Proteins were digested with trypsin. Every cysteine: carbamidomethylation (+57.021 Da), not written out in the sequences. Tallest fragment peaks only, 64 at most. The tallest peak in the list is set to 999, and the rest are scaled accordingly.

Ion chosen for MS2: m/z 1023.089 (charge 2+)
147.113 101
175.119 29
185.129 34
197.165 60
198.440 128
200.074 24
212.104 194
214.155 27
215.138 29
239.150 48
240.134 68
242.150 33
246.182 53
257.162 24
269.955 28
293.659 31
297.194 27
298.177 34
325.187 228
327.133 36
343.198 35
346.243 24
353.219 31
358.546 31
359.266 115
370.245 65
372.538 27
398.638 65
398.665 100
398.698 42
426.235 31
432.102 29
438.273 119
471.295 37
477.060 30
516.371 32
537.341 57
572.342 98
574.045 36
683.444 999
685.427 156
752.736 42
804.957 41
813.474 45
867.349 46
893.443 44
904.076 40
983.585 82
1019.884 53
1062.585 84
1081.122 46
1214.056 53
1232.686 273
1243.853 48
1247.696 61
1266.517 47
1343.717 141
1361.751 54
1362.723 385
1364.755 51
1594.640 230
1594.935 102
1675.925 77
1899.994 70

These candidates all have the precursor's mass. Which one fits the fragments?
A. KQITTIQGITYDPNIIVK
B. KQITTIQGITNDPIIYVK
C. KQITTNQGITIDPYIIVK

Chosen: A (KQITTIQGITYDPNIIVK). Ion matches (b and y): 16 for A, 12 for B and 8 for C.

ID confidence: 99%
Peak assignments: 147.113 y1, 212.104 PN internal, 214.155 QI-CO internal, 215.138 IT internal, 239.150 b2-H2O, 240.134 b2-NH3, 242.150 QI internal, 246.182 y2, 257.162 b2, 325.187 PNI internal, 343.198 QIT internal, 353.219 b3-NH3, 359.266 y3, 370.245 b3, 438.273 PNII internal, 471.295 b4, 537.341 PNIIV internal, 572.342 b5, 683.444 y6, 685.427 b6, 813.474 b7, 983.585 b9, 1062.585 y9, 1232.686 y11, 1247.696 b11, 1343.717 y12-NH3, 1362.723 b12, 1675.925 y15